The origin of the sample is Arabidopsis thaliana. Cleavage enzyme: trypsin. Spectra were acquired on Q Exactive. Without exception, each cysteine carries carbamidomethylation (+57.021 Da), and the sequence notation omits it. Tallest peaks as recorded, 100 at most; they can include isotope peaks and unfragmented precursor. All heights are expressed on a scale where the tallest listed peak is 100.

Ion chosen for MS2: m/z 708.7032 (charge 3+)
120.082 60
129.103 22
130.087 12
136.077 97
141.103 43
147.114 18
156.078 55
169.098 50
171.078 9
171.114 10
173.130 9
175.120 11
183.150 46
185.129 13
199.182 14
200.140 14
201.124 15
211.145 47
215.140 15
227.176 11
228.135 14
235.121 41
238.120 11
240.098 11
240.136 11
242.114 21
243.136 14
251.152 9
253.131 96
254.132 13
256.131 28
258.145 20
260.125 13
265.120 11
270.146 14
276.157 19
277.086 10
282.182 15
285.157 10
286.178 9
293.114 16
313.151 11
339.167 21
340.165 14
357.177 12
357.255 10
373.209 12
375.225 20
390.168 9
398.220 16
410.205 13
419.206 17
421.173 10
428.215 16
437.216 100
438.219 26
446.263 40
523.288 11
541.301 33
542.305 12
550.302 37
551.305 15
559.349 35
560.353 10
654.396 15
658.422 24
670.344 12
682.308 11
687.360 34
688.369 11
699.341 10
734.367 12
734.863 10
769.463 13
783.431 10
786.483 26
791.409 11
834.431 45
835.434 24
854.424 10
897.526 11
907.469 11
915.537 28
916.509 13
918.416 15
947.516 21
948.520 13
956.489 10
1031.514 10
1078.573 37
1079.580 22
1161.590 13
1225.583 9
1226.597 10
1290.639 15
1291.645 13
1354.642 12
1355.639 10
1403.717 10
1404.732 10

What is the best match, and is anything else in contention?
LGNLDDAFSLYEQVIAVEK
Probability: 0.99

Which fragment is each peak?
y1 = 147.11, y2 = 276.16, y3 = 375.23, y4 = 446.26, y5 = 559.35, y6 = 658.42, y7 = 786.48, y9 = 1078.57, b2 = 171.11, b3 = 285.16, b7 = 699.34, y1-18 = 129.10, y1-17 = 130.09, y2-18 = 258.15, y7-17 = 769.46, b7-17 = 682.31, EQV-18 internal = 339.17, EQV internal = 357.18, YEQ internal = 421.17, imm(F) = 120.08, imm(Y) = 136.08, y5 isotope = 560.35, y9 isotope = 1079.58